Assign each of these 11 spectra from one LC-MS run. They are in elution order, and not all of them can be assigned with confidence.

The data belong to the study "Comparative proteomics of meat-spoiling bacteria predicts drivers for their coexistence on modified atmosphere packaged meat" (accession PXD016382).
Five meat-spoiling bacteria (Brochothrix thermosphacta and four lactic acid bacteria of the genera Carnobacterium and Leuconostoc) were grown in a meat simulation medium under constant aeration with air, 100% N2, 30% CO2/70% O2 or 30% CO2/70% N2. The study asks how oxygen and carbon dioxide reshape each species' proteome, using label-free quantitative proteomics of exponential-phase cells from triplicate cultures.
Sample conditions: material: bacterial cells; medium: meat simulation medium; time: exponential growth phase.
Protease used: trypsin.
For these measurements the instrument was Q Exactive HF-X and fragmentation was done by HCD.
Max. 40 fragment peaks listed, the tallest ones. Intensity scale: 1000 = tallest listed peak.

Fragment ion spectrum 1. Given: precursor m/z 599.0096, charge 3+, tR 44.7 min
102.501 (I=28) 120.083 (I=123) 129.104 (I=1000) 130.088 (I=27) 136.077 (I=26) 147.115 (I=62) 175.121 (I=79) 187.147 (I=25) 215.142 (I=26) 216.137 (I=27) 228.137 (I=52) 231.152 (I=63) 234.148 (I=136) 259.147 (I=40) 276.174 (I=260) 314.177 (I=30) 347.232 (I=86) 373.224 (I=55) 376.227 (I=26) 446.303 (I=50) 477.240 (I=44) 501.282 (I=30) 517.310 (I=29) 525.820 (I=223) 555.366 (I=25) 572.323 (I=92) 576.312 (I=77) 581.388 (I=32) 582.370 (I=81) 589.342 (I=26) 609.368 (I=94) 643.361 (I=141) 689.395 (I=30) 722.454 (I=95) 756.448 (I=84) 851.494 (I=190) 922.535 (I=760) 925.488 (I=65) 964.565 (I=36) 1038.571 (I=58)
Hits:
* ELDRNPSLLIAAQPTR as its M+1 isotope, probability 90%
Formula: C77H132N24O25; Cleavages seen: 7 of 15
Fragment ions: 175.121 = y1, 373.224 = y3, 501.282 = y4, 572.323 = y5, 643.361 = y6, 756.448 = y7, 925.488 = b8, 1038.571 = b9, 259.147 = y2-NH3, 215.142 = a2

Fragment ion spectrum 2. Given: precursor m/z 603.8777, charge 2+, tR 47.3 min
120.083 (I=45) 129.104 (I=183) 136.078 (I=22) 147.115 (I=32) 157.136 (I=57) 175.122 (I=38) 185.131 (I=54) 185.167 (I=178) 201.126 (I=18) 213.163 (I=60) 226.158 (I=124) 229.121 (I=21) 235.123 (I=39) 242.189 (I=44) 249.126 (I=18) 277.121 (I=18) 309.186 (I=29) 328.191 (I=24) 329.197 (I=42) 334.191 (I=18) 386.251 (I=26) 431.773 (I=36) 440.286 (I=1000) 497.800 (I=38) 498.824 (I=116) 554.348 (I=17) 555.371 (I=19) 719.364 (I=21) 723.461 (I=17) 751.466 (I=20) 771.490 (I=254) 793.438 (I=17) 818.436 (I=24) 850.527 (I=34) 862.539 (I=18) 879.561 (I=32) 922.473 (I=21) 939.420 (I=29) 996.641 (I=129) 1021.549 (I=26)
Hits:
* VLDPALLRPGR, probability 60%
Fragment ions: 175.122 = y1, 329.197 = y3, 879.561 = y8, 440.286 = y8++, 497.800 = y9++, 554.348 = y10++, 213.163 = b2, 328.191 = b3, 862.539 = y8-NH3, 431.773 = y8-NH3++, 185.167 = a2, 157.136 = internal AL-CO, 185.131 = internal AL, 201.126 = internal LD-CO, 229.121 = internal LD

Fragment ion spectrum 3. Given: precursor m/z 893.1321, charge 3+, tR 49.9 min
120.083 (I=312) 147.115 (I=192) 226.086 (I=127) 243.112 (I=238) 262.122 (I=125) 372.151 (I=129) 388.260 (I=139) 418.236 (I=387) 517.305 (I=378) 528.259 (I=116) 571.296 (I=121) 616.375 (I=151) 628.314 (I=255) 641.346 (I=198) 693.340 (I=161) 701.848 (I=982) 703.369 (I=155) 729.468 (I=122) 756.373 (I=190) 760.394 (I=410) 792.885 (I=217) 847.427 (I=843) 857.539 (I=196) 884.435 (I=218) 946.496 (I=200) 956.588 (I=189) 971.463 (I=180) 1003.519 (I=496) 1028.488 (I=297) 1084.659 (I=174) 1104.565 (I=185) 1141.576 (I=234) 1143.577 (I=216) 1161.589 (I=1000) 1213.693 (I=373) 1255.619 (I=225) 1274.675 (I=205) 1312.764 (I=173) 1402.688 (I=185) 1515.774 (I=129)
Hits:
* RNQELDQSGINFIGTGVSGGEEGALK as its M+1 isotope, probability 90%
Formula: C112H182N34O42; Cleavages seen: 19 of 25
Fragment ions: 147.115 = y1, 388.260 = y4, 517.305 = y5, 703.369 = y7, 760.394 = y8, 847.427 = y9, 946.496 = y10, 1003.519 = y11, 1104.565 = y12, 1161.589 = y13, 1274.675 = y14, 528.259 = b4, 641.346 = b5, 756.373 = b6, 884.435 = b7, 971.463 = b8, 1028.488 = b9, 1141.576 = b10, 571.296 = b10++, 1255.619 = b11, 628.314 = b11++, 1402.688 = b12, 701.848 = b12++, 1515.774 = b13, 1143.577 = y13-H2O, 693.340 = b12-NH3++, 243.112 = internal NQ, 262.122 = internal NF, 120.083 = imm(F)

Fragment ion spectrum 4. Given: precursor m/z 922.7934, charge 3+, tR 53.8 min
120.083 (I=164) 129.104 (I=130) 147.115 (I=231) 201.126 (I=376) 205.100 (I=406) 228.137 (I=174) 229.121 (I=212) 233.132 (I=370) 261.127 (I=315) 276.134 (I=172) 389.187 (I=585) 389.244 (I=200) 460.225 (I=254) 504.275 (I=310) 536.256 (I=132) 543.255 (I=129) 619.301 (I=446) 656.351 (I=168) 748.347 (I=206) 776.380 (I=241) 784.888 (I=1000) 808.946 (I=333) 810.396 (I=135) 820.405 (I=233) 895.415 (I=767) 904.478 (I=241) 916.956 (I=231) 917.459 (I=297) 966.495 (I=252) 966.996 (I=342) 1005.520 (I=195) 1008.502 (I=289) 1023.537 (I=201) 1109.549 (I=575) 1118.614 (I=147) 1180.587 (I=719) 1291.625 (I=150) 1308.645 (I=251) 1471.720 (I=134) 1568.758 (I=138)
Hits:
* DLTNEM[+15.9949]IVTIDGEDAKDLDDAVTVR as its M+2 isotope, probability 40%
Fragment ions: 916.956 = y17++, 966.495 = y18++, 229.121 = b2, 201.126 = a2, 917.459 = y17++ isotope, 966.996 = y18++ isotope

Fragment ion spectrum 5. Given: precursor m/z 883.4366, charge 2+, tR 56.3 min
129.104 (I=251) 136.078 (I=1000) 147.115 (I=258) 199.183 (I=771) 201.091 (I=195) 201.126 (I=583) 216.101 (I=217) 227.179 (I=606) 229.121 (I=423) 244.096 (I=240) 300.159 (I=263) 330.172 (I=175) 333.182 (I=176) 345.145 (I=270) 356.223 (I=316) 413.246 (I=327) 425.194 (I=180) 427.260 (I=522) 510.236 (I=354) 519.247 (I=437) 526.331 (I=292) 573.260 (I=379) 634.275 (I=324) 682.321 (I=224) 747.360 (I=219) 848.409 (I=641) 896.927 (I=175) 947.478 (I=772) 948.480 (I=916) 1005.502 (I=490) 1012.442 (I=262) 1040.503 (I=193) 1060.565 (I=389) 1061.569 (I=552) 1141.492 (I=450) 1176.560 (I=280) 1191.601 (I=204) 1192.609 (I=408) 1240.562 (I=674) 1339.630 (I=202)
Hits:
* DLTNEMIVTIDGEDAK as its M+2 isotope, probability 99%
Formula: C73H122N18O30S; Cleavages seen: 11 of 15
Fragment ions: 147.115 = y1, 333.182 = y3, 519.247 = y5, 634.275 = y6, 747.360 = y7, 848.409 = y8, 947.478 = y9, 1060.565 = y10, 1191.601 = y11, 229.121 = b2, 330.172 = b3, 573.260 = b5, 129.104 = y1-H2O, 201.126 = a2, 345.145 = internal TNE, 948.480 = y9 isotope, 1061.569 = y10 isotope, 1192.609 = y11 isotope

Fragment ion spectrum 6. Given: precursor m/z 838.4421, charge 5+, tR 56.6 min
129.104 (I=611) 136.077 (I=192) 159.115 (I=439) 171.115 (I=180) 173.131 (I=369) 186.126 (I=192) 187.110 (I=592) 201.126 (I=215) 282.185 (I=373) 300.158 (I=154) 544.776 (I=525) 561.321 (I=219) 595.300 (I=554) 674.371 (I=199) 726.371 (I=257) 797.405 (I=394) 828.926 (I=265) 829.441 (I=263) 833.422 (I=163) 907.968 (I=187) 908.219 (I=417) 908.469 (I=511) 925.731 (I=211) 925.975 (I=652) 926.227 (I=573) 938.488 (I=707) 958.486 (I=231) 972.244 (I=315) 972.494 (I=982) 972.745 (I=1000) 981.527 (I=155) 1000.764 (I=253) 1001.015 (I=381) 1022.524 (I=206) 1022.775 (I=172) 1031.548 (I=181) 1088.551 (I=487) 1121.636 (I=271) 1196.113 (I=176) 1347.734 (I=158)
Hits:
* VSLGEAGGITQHIGAYQIDVDGKPITFLDTPGHAAFTTMR as its M+3 isotope, probability 60%
Fragment ions: 726.371 = y6, 797.405 = y7, 1088.551 = y10, 544.776 = y10++, 595.300 = y11++, 833.422 = y15++, 938.488 = y17++, 187.110 = b2, 1022.524 = y19-NH3++, 282.185 = b3-H2O, 159.115 = a2, 300.158 = internal LGE, 136.077 = imm(Y)

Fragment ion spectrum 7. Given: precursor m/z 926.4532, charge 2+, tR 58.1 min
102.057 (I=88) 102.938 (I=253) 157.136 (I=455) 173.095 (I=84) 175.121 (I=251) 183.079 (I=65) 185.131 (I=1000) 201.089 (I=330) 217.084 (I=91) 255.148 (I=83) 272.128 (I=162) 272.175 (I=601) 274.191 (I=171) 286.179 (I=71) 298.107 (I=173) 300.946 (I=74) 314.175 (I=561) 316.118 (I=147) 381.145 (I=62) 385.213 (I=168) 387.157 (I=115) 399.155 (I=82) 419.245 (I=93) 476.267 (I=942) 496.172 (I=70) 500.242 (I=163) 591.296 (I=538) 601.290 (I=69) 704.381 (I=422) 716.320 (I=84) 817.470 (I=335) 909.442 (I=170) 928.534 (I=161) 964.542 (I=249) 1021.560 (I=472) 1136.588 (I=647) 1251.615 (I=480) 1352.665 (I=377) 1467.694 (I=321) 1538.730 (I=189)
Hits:
* LAEADTDN[+0.9840]GFLLDGFPR, probability 99%
Formula: C82H122N20O29; Mass error: +12.5 ppm; Cleavages seen: 15 of 16
Fragment ions: 175.121 = y1, 272.175 = y2, 419.245 = y3, 476.267 = y4, 591.296 = y5, 704.381 = y6, 817.470 = y7, 964.542 = y8, 1021.560 = y9, 1136.588 = y10, 1251.615 = y11, 1352.665 = y12, 1467.694 = y13, 1538.730 = y14, 185.131 = b2, 314.175 = b3, 385.213 = b4, 500.242 = b5, 601.290 = b6, 716.320 = b7, 255.148 = y2-NH3, 157.136 = a2, 286.179 = a3, 173.095 = internal AE-CO, 183.079 = internal AE-H2O, 201.089 = internal AE, 217.084 = internal DT, 272.128 = internal AEA, 298.107 = internal EAD-H2O, 316.118 = internal EAD, 387.157 = internal AEAD, 102.057 = imm(E)

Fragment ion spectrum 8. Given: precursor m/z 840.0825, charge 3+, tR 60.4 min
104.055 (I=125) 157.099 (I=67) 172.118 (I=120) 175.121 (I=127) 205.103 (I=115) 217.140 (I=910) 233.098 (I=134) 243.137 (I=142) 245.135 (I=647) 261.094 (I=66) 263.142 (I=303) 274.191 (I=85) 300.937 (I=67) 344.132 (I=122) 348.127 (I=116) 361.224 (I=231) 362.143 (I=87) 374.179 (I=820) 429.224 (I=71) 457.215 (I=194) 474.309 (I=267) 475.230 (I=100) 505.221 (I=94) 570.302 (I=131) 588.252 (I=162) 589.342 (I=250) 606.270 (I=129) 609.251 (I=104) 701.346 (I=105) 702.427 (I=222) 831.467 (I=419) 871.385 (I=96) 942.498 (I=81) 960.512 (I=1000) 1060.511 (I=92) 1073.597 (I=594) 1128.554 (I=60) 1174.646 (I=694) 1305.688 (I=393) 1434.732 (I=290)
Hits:
* TMDIGGDKELPYLTLPHEMNPF, probability 60%
Fragment ions: 263.142 = y2, 871.385 = y7, 233.098 = b2, 348.127 = b3, 1060.511 = b10, 1128.554 = b20++, 205.103 = a2, 104.055 = imm(M)

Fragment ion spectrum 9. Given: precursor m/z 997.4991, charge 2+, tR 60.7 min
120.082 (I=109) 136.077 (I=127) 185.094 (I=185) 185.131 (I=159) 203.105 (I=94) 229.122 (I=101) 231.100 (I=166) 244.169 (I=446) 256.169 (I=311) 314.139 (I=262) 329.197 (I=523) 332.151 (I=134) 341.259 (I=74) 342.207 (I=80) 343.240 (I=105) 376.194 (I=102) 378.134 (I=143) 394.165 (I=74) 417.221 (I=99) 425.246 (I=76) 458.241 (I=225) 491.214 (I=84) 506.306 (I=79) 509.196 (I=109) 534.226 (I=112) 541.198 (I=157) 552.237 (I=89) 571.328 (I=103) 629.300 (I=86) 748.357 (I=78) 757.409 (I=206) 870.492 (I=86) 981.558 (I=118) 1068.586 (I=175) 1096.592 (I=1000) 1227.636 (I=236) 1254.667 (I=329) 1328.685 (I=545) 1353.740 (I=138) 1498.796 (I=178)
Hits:
* TTEYGITMPEIWIEPGR as its M+1 isotope, probability 99%
Formula: C90H137N21O28S; Cleavages seen: 12 of 16
Fragment ions: 329.197 = y3, 458.241 = y4, 571.328 = y5, 757.409 = y6, 870.492 = y7, 1096.592 = y9, 1227.636 = y10, 1328.685 = y11, 1498.796 = y13, 203.105 = b2, 332.151 = b3, 552.237 = b5, 185.094 = b2-H2O, 314.139 = b3-H2O, 534.226 = b5-H2O, 748.357 = b7-H2O, 231.100 = internal TE, 394.165 = internal TEY, 136.077 = imm(Y)

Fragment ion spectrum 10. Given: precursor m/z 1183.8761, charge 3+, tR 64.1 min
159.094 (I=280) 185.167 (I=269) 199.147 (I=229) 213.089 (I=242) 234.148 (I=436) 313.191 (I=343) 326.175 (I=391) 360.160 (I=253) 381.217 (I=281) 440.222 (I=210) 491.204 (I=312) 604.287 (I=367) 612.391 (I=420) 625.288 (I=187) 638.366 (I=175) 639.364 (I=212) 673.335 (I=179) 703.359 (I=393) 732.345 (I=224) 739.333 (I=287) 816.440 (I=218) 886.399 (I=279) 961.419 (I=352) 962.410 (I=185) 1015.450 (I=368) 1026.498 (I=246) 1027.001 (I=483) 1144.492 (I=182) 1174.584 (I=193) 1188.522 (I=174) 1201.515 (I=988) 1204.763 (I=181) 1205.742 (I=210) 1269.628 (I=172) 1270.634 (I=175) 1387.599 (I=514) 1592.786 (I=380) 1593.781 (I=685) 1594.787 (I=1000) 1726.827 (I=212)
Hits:
* VIPDFMIQGGDPTGTGMGGESLWGEEFNDEFSK as its M+2 isotope, probability 85%
* VIPDFMIQ[+0.9840]GGDPTGTGMGGESLWGEEFNDEFSK as its M+1 isotope, probability 5%
A deamidated peptide is hard to tell from a heavier isotope of the unmodified one.
Formula: C156H227N37O54S2; Cleavages seen: 12 of 32
Fragment ions, taking the likeliest candidate: 234.148 = y2, 381.217 = y3, 625.288 = y5, 739.333 = y6, 886.399 = y7, 1015.450 = y8, 1144.492 = y9, 1201.515 = y10, 1387.599 = y11, 703.359 = b6, 816.440 = b7, 1270.634 = b12, 185.167 = a2, 326.175 = internal IPD, 360.160 = internal PDF, 491.204 = internal PDFM, 604.287 = internal PDFMI, 732.345 = internal PDFMIQ, 159.094 = imm(W)

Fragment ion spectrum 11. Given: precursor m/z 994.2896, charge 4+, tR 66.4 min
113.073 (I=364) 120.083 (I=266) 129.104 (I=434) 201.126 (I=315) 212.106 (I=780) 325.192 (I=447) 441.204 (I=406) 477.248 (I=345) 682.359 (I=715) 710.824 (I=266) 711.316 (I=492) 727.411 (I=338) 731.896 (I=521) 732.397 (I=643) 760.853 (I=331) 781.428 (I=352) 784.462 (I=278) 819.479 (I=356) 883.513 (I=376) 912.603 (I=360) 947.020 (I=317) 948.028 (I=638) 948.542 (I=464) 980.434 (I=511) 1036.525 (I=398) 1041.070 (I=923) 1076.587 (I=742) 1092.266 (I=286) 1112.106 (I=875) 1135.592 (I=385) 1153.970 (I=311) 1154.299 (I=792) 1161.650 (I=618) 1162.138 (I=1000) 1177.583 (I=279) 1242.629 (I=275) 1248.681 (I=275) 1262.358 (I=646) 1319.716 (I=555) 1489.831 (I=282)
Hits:
* GMPNLSVIRPADGNEVVAAWEQAITSTDHPTILVLTR as its M+2 isotope, probability 55%
Fragment ions: 912.603 = y8, 727.411 = y13++, 819.479 = y15++, 883.513 = y16++, 948.028 = y17++, 1041.070 = y18++, 1076.587 = y19++, 1112.106 = y20++, 1161.650 = y21++, 1153.970 = y32+++, 325.192 = internal PNL, 1154.299 = y32+++ isotope